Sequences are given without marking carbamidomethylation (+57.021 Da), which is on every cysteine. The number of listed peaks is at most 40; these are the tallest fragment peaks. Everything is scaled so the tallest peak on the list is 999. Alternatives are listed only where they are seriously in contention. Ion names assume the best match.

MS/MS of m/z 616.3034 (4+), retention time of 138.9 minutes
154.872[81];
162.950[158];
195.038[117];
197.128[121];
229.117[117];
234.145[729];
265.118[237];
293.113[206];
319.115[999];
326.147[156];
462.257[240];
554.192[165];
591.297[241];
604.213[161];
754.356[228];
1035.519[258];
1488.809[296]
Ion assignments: 234.145 = y2+, 462.257 = y4+, 591.297 = y5+, 754.356 = y6+, 326.147 = b3+, 554.192 = b5-H2O+
Candidate: TSHMDVLIHFEEGVLYEIDSK
Confidence: 90%
Modified residues: none
Elemental formula: C110H168N26O36S
Mass error: +0.4 ppm
Explained intensity: 39%
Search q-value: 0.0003

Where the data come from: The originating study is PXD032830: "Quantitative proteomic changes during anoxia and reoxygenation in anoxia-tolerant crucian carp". The sample: organism: Carassius carassius. Proteins were digested with trypsin. Instrument: Q Exactive.